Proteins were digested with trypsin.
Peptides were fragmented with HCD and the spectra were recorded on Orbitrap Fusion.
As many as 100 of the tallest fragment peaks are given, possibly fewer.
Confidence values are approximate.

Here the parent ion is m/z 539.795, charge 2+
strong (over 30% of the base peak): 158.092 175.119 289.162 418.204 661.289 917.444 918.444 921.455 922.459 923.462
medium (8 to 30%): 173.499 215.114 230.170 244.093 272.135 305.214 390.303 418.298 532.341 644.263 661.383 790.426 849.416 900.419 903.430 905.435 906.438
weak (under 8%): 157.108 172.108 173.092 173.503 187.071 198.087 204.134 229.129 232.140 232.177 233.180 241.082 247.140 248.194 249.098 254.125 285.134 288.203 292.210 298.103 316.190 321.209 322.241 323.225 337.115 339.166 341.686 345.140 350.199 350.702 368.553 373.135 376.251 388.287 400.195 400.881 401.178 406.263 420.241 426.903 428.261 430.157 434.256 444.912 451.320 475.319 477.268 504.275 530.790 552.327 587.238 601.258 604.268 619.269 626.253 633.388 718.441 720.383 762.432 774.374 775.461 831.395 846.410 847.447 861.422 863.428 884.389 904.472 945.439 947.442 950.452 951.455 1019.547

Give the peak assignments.
289.162 y3
175.119 y1
418.204 y4
661.289 y7
158.092 y1-NH3
661.383 b4
305.214 whole tag
418.298 b1
272.135 y3-NH3
790.426 b5
390.303 a1
644.263 y7-NH3
215.114 y2-NH3
244.093 internal-GGE
532.341 b3
373.135 internal-GGEE
475.319 b2
633.388 a4
401.178 y4-NH3
232.140 y2
762.432 a5
604.268 y6
847.447 b6
904.472 b7
530.790 parent-H2O^2+
400.195 y4-H2O
157.108 y1-H2O
587.238 y6-NH3

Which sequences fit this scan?
* [+304.2071]-IGGEEGGR - almost certain

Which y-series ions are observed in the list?
y1, y2, y3, y4, y6 and y7.